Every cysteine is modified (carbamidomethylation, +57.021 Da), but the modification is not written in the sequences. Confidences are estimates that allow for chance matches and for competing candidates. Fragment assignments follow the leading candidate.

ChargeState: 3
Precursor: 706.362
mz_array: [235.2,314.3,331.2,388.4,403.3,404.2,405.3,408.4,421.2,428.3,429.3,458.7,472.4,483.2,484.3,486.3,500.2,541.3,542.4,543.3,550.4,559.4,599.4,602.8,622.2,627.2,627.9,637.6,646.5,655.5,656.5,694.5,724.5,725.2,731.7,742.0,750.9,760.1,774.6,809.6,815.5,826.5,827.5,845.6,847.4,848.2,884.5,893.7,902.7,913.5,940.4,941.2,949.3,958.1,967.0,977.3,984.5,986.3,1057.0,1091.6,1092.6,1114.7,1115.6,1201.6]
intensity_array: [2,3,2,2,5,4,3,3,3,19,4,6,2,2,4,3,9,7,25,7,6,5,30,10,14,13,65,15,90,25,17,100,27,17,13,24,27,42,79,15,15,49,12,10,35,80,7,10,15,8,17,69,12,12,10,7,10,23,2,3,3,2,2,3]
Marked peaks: 331.2 y3+, 428.3 y4+, 542.4 y5+, 655.5 y6+, 815.5 y7+, 408.4 y7++, 458.7 y8++, 559.4 y11++, 602.8 y12++, 646.5 y13++, 731.7 y15++, 760.1 y16++, 809.6 y17++, 902.7 y18++, 967.0 y19++, 500.2 b4+, 599.4 b5+, 826.5 b8+, 913.5 b9+, 1114.7 b12+, 1201.6 b13+, 845.6 b17++, 986.3 b20++, 550.4 y11-H2O++, 750.9 y16-H2O++, 958.1 y19-H2O++, 637.6 y13-H2O++ or y6-H2O+, 893.7 y18-H2O++ or b18++, 429.3 y4+ 13C, 543.3 y5+ 13C, 827.5 b8+ 13C
Peptide call: ALEWVGGISSGGSTCLNPALK - almost certain, 99%
Mods: only the fixed ones
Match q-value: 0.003

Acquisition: The sample: organism: Homo sapiens; strain: HEK293 Flp-In T-REx; material: GFP-Trap immunoprecipitate from whole-cell extract; treatment: doxycycline induction of GFP-tagged bait; time: 3 h induction; extract: SDS-PAGE gel slices, in-gel trypsin digest; mixed silac conditions: parental control cells (light), GFP-NHP2 (medium), GFP-GAR1 (heavy). Cleaved with trypsin. Instrument for these spectra: LTQ Orbitrap Elite. Fragments were measured at unit resolution, so match them within 0.5 m/z.